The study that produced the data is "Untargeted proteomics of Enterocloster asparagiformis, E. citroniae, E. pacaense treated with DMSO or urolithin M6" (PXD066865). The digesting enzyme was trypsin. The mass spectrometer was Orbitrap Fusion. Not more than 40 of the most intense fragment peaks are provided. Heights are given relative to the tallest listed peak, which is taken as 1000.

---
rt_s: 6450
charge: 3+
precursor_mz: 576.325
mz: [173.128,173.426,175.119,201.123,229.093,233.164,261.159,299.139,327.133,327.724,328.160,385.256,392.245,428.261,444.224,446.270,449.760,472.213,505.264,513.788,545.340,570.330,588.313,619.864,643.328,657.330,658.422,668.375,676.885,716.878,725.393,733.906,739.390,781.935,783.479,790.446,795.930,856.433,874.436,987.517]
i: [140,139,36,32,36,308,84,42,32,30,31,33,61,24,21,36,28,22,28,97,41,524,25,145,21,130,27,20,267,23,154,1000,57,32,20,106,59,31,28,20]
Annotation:
  175.119 y(1) +R
  385.256 y(3) +PI
  327.724 y(5)++ +LR
  783.479 y(6) +E
  392.245 y(6)++
  449.760 y(7)++ +D
  513.788 y(8)++ +Q
  570.330 y(9)++ +L
  619.864 y(10)++ +V
  676.885 y(11)++ +N
  733.906 y(12)++ +N
  790.446 y(13)++ +L
  261.159 b(2) +FL
  588.313 b(5) +NNV
  668.375 y(11)-NH3++
  725.393 y(12)-NH3++
  781.935 y(13)-NH3++
  472.213 b(4)-NH3
  233.164 a(2)
  229.093 internal NN
  328.160 internal NNV
Proposed peptides:
  FLNNVLQDELRPIR (prob. 0.99)
Theoretical neutral mass: 1725.9526 Da
Bonds covered: 11 of 13
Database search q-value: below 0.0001
Order not shown by the fragments: L10-R11, P12-I13